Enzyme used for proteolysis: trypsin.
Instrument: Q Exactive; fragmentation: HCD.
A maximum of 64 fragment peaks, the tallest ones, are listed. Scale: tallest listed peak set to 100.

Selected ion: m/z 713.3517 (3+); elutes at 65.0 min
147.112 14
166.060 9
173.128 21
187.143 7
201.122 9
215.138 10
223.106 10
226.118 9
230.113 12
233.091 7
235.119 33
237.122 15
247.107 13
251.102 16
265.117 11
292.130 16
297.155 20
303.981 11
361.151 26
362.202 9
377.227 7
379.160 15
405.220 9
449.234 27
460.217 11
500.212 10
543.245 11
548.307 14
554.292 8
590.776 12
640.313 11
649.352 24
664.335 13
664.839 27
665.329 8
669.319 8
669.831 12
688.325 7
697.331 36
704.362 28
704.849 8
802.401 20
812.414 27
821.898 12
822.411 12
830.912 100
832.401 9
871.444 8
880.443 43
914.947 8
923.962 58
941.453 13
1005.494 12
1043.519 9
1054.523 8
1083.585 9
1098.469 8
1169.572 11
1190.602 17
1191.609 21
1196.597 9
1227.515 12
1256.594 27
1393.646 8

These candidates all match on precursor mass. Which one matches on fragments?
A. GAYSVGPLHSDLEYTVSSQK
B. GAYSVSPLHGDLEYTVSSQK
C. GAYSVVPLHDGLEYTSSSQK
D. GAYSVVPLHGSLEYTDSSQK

A
Count of matched b and y ions: 19 for A, 15 for B, 10 for C and 9 for D.

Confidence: 99%
Fragment matches: 830.912 (y15++) | 923.962 (y17++) | 880.443 (y16++) | 697.331 (y12++) | 812.414 (y7+) | 1256.594 (y11+) | 449.234 (y4+) | 361.151 (b4-H2O+) | 649.352 (y6+) | 173.128 (internal-TV-CO) | 802.401 (y14++) | 292.130 (b3+) | 251.102 (internal-YS) | 379.160 (b4+) | 237.122 (internal-YT-CO) | 147.112 (y1+) | 548.307 (y5+) | 247.107 (internal-YT-H2O) | 941.453 (y8+) | 822.411 (y15-NH3++) | 821.898 (y15-H2O++) | 1005.494 (y18++) | 460.217 (b5-H2O+) | 1169.572 (y10+) | 265.117 (internal-YT) | 223.106 (internal-YS-CO) | 362.202 (y3+) | 405.220 (internal-GPLH) | 201.122 (internal-TV) | 1393.646 (y12+) | 914.947 (y17-H2O++) | 1054.523 (y9+) | 871.444 (y16-H2O++) | 688.325 (y12-H2O++) | 233.091 (internal-YS-H2O)